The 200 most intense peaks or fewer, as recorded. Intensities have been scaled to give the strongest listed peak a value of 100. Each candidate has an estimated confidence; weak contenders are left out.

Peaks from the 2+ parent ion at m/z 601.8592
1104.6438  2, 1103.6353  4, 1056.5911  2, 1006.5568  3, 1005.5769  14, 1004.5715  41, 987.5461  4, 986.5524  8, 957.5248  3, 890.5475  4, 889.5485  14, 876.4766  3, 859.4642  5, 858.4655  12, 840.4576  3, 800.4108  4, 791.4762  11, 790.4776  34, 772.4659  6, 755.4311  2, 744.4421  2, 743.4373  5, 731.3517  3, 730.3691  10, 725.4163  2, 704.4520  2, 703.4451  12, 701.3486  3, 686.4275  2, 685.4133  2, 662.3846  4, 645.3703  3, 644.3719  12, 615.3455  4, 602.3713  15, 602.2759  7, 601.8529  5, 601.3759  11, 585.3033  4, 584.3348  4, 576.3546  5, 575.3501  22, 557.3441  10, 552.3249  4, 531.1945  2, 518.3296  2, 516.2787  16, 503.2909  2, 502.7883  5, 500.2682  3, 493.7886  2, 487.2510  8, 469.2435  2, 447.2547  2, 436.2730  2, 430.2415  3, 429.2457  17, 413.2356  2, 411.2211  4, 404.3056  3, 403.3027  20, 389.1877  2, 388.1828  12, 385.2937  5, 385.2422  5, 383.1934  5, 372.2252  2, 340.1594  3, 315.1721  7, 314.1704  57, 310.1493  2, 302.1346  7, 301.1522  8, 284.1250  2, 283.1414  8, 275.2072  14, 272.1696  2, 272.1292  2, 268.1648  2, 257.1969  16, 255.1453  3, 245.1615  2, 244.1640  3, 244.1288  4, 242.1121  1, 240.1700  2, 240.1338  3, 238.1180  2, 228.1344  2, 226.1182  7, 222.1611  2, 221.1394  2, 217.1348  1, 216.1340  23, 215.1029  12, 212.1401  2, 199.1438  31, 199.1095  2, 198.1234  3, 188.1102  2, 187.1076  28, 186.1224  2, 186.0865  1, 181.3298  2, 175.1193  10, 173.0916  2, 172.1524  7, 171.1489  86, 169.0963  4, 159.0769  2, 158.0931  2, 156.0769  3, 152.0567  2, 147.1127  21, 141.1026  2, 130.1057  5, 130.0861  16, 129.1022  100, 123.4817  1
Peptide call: VVDVSKGDKKK
How sure: almost certain, 99%
PTMs: none | Elemental formula: C52H95N15O17 | Theoretical neutral mass: 1201.7030 Da | Intensity explained: 74% | Precursor neutral mass: 1201.704 Da
Labelled peaks: 147.11 [y1] | 275.21 [y2] | 403.30 [y3] | 518.33 [y4] | 575.35 [y5] | 703.45 [y6] | 790.48 [y7] | 889.55 [y8] | 1004.57 [y9] | 502.79 [y9++] | 1103.64 [y10] | 552.32 [y10++] | 199.14 [b2] | 314.17 [b3] | 413.24 [b4] | 500.27 [b5] | 800.41 [b8] | 1056.59 [b10] | 129.10 [y1-H2O] | 130.09 [y1-NH3] | 257.20 [y2-H2O] | 385.29 [y3-H2O] | 557.34 [y5-H2O] | 772.47 [y7-H2O] | 436.27 [y8-H2O++] | 986.55 [y9-H2O] | 493.79 [y9-H2O++] | 171.15 [a2] | 385.24 [a4] | 169.10 [int(VS-H2O)] | 186.12 [int(KG)] | 187.11 [int(VS)] | 198.12 [int(SK-H2O)] | 215.10 [int(VD)] | 216.13 [int(SK)] | 244.13 [int(DK)] | 284.13 [int(DVS-H2O)] | 301.15 [int(KGD)] | 302.13 [int(DVS)] | 372.23 [int(DKK)] | 388.18 [int(SKGD)] | 429.25 [int(KGDK)] | 130.11 [y1-H2O isotope] | 172.15 [a2 isotope] | 188.11 [int(VS) isotope] | 217.13 [int(SK) isotope] | 315.17 [b3 isotope] | 389.19 [int(SKGD) isotope] | 404.31 [y3 isotope] | 503.29 [y9++ isotope] | 576.35 [y5 isotope] | 704.45 [y6 isotope] | 791.48 [y7 isotope] | 890.55 [y8 isotope] | 1005.58 [y9 isotope] | 1104.64 [y10 isotope]

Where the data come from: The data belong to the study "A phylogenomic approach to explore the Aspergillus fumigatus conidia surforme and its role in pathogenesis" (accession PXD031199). Experimental condition: material: conidial surface peptides (trypsin shaving); medium: potato dextrose agar. Proteins were digested with trypsin. Mass spectrometer: Q Exactive HF.